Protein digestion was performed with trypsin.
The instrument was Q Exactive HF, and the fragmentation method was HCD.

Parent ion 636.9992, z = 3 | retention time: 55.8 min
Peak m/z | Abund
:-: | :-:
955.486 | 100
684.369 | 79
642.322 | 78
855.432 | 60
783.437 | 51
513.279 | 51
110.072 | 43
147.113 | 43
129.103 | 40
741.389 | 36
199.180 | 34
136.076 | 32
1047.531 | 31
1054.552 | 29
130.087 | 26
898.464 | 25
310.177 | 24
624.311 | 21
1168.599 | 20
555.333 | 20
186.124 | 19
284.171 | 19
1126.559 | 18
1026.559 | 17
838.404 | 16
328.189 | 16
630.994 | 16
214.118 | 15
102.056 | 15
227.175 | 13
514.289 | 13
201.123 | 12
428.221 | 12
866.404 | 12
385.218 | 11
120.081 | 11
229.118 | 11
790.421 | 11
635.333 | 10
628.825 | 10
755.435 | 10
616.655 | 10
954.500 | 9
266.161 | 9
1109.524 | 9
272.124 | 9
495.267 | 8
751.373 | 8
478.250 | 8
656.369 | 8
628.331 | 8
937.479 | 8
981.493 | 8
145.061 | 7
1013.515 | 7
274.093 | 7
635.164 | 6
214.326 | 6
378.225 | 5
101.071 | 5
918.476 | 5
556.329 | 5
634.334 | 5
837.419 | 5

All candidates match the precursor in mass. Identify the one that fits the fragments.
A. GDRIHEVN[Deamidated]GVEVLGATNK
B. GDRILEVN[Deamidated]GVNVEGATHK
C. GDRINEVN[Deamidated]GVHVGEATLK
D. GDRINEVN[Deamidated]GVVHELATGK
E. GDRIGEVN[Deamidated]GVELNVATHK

B, namely GDRILEVN[Deamidated]GVNVEGATHK. Match counts for b and y ions: 1 for A, 18 for B, 1 for C, 1 for D and 4 for E.

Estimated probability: 0.99
Peaks accounted for: 102.056 -> Imm-E, 110.072 -> Imm-H, 129.103 -> y1-H2O, 130.087 -> y1-NH3, 145.061 -> a2, 147.113 -> y1, 186.124 -> int VN-CO, 199.180 -> int IL-CO, 201.123 -> int EV-CO, 214.118 -> int VN, 227.175 -> int IL, 229.118 -> int EV, 266.161 -> y2-H2O, 272.124 -> int VN[Deamidated]G, 284.171 -> y2, 385.218 -> y3, 428.221 -> y8 2+, 478.250 -> b9 2+, 495.267 -> y5-H2O, 513.279 -> y5, 624.311 -> y6-H2O, 630.994 -> precursor-H2O 3+, 634.334 -> b12 2+, 642.322 -> y6, 684.369 -> b6, 741.389 -> y7, 783.437 -> b7, 837.419 -> y8-H2O, 838.404 -> y8-NH3, 855.432 -> y8, 898.464 -> b8, 937.479 -> b9-H2O, 954.500 -> y9, 955.486 -> b9, 1026.559 -> a10, 1054.552 -> b10, 1109.524 -> y11-NH3, 1126.559 -> y11, 1168.599 -> b11